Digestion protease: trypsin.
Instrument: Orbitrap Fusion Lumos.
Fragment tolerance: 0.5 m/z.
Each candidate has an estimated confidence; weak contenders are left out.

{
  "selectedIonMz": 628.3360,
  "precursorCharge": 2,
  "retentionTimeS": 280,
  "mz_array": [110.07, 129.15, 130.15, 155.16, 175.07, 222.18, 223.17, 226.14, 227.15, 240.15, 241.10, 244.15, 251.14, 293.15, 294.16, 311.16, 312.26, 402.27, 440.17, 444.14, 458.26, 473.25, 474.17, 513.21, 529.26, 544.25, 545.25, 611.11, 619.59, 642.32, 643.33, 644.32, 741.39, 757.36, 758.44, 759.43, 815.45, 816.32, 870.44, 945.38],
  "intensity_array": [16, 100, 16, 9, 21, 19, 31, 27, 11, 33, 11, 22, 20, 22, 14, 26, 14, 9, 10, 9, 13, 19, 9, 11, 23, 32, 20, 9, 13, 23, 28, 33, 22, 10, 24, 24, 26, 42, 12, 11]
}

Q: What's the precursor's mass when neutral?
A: Neutral mass: 1254.657 Da; formula: (m/z − 1.00728) × 2.

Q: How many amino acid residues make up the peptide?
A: Residue count: 12.

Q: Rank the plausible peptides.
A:
1. KAGEEVIAGPER, probability 0.99

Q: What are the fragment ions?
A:
175.07	y1
240.15	b3-NH3
440.17	y4-H2O
458.26	y4
529.26	y5
619.59	precursor-H2O^2
642.32	y6
741.39	y7
870.44	y8

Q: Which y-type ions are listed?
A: y1, y4, y5, y6, y7 and y8.